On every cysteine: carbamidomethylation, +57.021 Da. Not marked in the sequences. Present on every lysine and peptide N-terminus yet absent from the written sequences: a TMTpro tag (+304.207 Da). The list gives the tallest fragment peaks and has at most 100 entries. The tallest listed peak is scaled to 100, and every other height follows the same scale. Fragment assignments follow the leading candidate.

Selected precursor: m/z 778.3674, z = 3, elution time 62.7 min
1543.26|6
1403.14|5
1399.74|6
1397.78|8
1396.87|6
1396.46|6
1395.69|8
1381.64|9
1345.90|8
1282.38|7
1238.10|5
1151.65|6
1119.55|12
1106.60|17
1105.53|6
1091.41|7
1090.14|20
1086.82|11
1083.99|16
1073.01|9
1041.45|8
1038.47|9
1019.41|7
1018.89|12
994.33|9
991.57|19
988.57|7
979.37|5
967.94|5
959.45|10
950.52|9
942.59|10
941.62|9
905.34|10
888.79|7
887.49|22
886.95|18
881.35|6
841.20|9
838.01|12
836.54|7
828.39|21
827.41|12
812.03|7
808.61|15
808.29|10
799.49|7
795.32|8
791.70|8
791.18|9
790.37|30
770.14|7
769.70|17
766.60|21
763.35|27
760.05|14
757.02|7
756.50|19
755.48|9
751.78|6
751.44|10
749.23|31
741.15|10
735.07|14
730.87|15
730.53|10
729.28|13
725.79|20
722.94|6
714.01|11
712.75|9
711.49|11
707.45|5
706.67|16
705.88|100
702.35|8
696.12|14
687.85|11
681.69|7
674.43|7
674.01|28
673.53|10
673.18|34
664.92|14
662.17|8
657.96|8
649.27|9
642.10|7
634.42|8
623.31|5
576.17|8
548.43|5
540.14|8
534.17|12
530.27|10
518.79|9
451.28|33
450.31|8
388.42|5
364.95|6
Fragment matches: y11^2 (673.18); b4 (790.37); b5 (887.49); y9 (1119.55); y4 (530.27); y16^2 (950.52); b4+i (791.18); b6 (988.57)
Proposed sequence: EQVEPTPEDEDDDIELR
Estimated probability: 95%
Monoisotopic mass: 2332.0879 Da | Share of listed intensity explained: 11% | Bond coverage: 6 of 16 | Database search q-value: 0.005 | Protein match: Retrotransposon-derived protein PEG10 (PEG10, Q86TG7) | Neutral mass: 2332.080 Da | Order not shown by the fragments: Q2-E4, P7-E8, D9-D13, I14-R17

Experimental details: The sample material stems from Homo sapiens. The study examines changes in RNA-binding proteins in malignant pleural mesothelioma using orthogonal organic phase separation (OOPS). Interfaces (RNA-bound proteins) and inputs (total proteome) of three patient-derived mesothelioma cell lines and healthy primary control cells grown under standard conditions were TMT-multiplexed and analysed, with each deposited result covering all cell lines. Enzymatic digestion was performed using trypsin. Acquisition details: instrument Orbitrap Fusion Lumos, fragmentation CID. Expect fragment mass errors of up to 0.5 m/z.